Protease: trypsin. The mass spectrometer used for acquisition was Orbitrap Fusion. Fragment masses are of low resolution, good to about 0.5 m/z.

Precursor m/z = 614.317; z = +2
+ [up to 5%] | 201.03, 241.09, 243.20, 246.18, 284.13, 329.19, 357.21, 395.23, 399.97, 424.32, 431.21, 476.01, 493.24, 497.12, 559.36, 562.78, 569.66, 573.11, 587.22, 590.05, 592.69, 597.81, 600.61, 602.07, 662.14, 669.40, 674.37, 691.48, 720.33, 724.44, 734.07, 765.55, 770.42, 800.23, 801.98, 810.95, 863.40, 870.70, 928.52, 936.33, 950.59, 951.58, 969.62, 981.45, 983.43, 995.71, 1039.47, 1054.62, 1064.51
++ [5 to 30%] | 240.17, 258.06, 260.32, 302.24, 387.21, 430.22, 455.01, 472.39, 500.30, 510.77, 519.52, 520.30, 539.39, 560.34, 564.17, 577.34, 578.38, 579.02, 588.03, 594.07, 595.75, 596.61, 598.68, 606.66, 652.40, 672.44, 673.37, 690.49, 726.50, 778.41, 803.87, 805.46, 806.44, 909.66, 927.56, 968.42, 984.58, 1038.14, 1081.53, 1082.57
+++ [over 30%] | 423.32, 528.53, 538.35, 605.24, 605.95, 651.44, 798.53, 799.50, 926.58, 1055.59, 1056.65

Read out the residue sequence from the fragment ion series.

With a charge of 2+, the precursor at m/z 614.317 amounts to 1226.619 Da as a neutral molecule.

Take water plus a proton (19.018) as the start and read the y series from the C-terminus:
y2 260.32: +241.30 = a gap, perhaps K/Q + L/I
y3 423.32: +163.00 = Y
y4 538.35: +115.03 = D
y5 651.44: +113.09 = L/I
y6 798.53: +147.09 = F
y7 926.58: +128.05 = K/Q
y8 1055.59: +129.01 = E
Difference between MH+ and the last y ion: 172.04 = a gap, perhaps A + T, or D + G

b series | from N-terminus | start H+ (1.007):
b 302.24: +301.23 = a gap, perhaps D + W
b 430.22: +127.98 = K/Q
b 577.34: +147.12 = F
b 690.49: +113.15 = L/I
b 805.46: +114.97 = D
b 968.42: +162.96 = Y
b 1081.53: +113.11 = L/I
Difference between MH+ less water and the last b ion: 128.09 = K/Q

Sequence with mass gaps: [172.04]E(K/Q)FLDYL(K/Q). L = Leu or Ile.

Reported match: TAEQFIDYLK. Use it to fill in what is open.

172.04 = TA (calculated 172.085)
Its calculated mass is 1226.618 Da, and the precursor gives 1226.619.

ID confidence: 99%
Annotation: 538.35 -> y4, 1055.59 -> y8, 798.53 -> y6, 528.53 -> y8 2+, 926.58 -> y7, 651.44 -> y5, 605.24 -> prec-H2O 2+, 423.32 -> y3, 799.50 -> y6 isotope, 1056.65 -> y8 isotope, 577.34 -> b5, 927.56 -> y7 isotope, 805.46 -> b7, 1081.53 -> b9, 302.24 -> b3, 690.49 -> b6, 430.22 -> b4, 519.52 -> y8-H2O 2+, 539.39 -> y4 isotope, 652.40 -> y5 isotope, 673.37 -> b6-NH3, 1082.57 -> b9 isotope, 806.44 -> b7 isotope, 968.42 -> b8, 560.34 -> b5-NH3, 672.44 -> b6-H2O, 578.38 -> b5 isotope, 260.32 -> y2, 1064.51 -> b9-NH3, 950.59 -> b8-H2O, 559.36 -> b5-H2O, 691.48 -> b6 isotope, 284.13 -> b3-H2O, 674.37 -> b6-NH3 isotope, 431.21 -> b4 isotope, 969.62 -> b8 isotope, 424.32 -> y3 isotope, 951.58 -> b8-H2O isotope, 243.20 -> y2-NH3